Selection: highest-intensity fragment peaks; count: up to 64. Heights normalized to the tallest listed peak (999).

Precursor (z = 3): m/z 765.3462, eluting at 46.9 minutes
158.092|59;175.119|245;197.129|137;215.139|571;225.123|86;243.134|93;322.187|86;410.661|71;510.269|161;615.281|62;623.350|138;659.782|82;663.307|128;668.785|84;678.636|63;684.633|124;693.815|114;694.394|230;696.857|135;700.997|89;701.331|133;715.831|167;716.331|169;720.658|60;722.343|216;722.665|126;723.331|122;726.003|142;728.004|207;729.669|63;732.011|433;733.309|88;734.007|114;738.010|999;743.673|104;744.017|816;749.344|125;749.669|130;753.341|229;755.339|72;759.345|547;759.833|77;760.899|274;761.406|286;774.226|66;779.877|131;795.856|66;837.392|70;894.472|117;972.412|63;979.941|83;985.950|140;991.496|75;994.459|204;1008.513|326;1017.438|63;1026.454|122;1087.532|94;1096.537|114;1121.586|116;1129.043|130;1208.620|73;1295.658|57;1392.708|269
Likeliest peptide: EIGSSM(ox)DKPSSINEAAITSFR + a calcium ion in place of two protons (+37.947 Da) (site open) - very likely
Taxon: Aspergillus brasiliensis
Fragment assignments: y(1)-17 (158.092), y(1) (175.119), a(2) (215.139), b(2)-18 (225.123), b(2) (243.134), y(2) (322.187), y(4) (510.269), y(5) (623.350), y(19)(3+) (684.633), y(6) (694.394), y(13)(2+) (696.857), parent-64(3+) (744.017), parent-18(3+) (759.345), y(14)(2+) (760.899), y(14)(2+) iso1 (761.406), b(7) (774.226), y(15)(2+) (837.392), y(8) (894.472), y(9)-17 (991.496), y(19)-64(2+) (994.459), y(9) (1008.513), y(19)-18(2+) (1017.438), y(19)(2+) (1026.454), y(10) (1121.586), y(11) (1208.620), y(12) (1295.658), y(13) (1392.708)

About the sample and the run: Source organism: Aspergillus brasiliensis CBS 101740. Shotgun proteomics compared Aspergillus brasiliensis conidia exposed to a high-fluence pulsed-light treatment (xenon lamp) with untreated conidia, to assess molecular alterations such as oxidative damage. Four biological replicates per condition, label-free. Recorded for this sample: strain: CBS 101740; material: conidia; treatment: pulsed light; dose: 1.24 J/cm2. The proteins underwent trypsin digestion. Data were collected on Q Exactive HF.